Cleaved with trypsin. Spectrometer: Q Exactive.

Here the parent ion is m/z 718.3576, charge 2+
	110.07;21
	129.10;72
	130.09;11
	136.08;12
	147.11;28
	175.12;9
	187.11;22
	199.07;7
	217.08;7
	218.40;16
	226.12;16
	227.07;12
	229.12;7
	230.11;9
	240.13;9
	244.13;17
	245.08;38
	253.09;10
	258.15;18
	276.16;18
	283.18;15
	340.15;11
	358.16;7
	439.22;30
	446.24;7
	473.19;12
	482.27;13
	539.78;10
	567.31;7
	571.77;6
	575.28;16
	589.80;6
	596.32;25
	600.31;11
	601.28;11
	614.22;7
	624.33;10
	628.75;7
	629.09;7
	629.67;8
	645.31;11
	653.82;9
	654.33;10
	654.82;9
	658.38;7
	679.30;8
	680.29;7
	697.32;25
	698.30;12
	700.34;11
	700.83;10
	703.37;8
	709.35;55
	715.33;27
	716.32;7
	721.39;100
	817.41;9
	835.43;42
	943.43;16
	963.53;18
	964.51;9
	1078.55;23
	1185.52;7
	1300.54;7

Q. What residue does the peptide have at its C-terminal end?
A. Lysine, symbol K.

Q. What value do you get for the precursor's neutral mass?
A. Using (m/z − 1.00728) × 2, the mass is 1434.701 Da.

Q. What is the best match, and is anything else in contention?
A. EDLDKNPGKYEK
Estimated probability: 0.99

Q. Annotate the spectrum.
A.
ion	m/z
y1-H2O	129.10
y1-NH3	130.09
imm(Y)	136.08
y1	147.11
a2	217.08
b2-H2O	227.07
internal DL	229.12
internal DK	244.13
b2	245.08
y2-H2O	258.15
y2	276.16
internal PGK	283.18
b3-H2O	340.15
b3	358.16
y3	439.22
b4	473.19
y8++	482.27
y9++	539.78
internal PGKYE	575.28
y10++	596.32
b5	601.28
y5	624.33
b11++	645.31
b6-H2O	697.32
b6-NH3	698.30
precursor-H2O++	709.35
b6	715.33
y6	721.39
y7	835.43
y8	963.53
y9	1078.55

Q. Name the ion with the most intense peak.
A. m/z 721.39 is identified as y6, representing the last 6 residues (PGKYEK), charge 1+.